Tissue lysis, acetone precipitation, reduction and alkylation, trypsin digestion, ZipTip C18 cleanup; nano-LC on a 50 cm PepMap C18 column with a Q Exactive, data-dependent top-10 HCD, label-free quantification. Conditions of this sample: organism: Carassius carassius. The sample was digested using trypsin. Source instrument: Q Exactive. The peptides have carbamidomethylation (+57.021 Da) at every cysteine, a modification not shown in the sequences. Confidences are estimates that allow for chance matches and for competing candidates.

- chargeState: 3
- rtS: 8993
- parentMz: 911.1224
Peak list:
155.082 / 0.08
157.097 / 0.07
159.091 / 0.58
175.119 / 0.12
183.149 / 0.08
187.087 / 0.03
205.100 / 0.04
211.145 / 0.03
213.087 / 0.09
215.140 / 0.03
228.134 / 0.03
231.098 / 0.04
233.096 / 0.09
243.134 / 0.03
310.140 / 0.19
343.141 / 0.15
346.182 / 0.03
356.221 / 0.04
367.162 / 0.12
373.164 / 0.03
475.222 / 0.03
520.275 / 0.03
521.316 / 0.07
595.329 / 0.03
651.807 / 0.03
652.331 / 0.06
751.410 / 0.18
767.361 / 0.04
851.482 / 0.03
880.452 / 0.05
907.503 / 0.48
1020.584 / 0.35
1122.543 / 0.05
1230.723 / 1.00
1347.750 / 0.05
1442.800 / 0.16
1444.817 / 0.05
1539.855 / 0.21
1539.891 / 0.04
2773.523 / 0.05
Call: SSWWTEVQMGPPDPILGVTEAFKR - 0.90
Modified residues: none
Calculated mass: 2730.3476 Da
Mass error: -0.8 ppm
Cleavages seen: 8 of 23
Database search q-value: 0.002
Measured neutral mass: 2730.345 Da
Specificity: one end was not made by the enzyme
Fragment matches: 1230.723 -> y11, 159.091 -> Imm-W, 907.503 -> y8, 1020.584 -> y9, 1539.855 -> y14, 310.140 -> internal-PPD, 751.410 -> y6, 1442.800 -> y13, 343.141 -> b3-H2O, 175.119 -> y1, 367.162 -> internal-GPPD, 213.087 -> internal-PD, 155.082 -> internal-GP, 183.149 -> internal-PI-CO, 521.316 -> y4, 157.097 -> internal-GV, 231.098 -> internal-TE, 228.134 -> internal-VQ, 373.164 -> internal-WW, 211.145 -> internal-PI, 520.275 -> internal-PPDPI